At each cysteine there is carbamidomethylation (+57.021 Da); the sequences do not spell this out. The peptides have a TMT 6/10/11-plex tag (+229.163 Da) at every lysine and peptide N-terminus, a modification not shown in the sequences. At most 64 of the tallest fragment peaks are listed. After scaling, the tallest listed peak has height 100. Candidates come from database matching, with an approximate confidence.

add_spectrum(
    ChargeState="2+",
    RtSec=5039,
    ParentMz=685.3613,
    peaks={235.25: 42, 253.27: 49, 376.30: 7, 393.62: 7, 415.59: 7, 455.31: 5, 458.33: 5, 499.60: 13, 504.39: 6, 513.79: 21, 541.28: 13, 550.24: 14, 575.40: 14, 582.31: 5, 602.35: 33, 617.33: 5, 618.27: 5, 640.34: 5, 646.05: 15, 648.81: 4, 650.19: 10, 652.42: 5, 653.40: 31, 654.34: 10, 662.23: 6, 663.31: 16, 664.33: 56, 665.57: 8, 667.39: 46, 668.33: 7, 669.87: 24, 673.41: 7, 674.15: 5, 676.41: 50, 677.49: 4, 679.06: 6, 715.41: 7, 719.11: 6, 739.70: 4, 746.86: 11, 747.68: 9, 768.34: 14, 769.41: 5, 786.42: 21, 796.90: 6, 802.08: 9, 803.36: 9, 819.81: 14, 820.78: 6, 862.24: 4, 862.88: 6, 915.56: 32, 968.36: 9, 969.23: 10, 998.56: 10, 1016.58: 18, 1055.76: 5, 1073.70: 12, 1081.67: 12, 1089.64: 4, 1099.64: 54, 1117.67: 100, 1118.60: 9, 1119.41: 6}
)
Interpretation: SGLDLAETTPH
Confidence in the match: high, 99%
Alternatives: none
PTMs: only the fixed ones
Calculated mass: 1368.7088 Da
Error: -0.5 ppm
Share of listed intensity explained: 46%
Cleavages seen: 6 of 10
Protein match: 3-beta hydroxysteroid dehydrogenase (PAPYR_2135, A0ABQ8UQW1)
Location: 129-139
Cleavage: one end was not made by the enzyme
Stretches of unproven order: S1-D4, P10-H11
Marked peaks: 253.27 = y2 | 455.31 = y4 | 768.34 = y7 | 602.35 = b4 | 715.41 = b5 | 786.42 = b6 | 915.56 = b7 | 1016.58 = b8 | 1117.67 = b9 | 235.25 = y2-H2O | 998.56 = b8-H2O | 1099.64 = b9-H2O | 1089.64 = a9 | 676.41 = precursor-H2O++ | 769.41 = y7 M+1 | 1118.60 = b9 M+1

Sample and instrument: Sample species: Paratrimastix pyriformis. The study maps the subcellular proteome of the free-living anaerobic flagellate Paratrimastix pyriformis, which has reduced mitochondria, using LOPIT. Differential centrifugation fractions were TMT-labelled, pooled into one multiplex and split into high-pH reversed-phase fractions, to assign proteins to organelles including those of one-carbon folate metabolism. Recorded for this sample: material: cells; tmt channels: differential centrifugation subcellular fractions (LOPIT). The protein sample was treated with trypsin for digestion. Instrument = Orbitrap Fusion; fragmentation = CID. Fragment masses are of low resolution, good to about 0.5 m/z.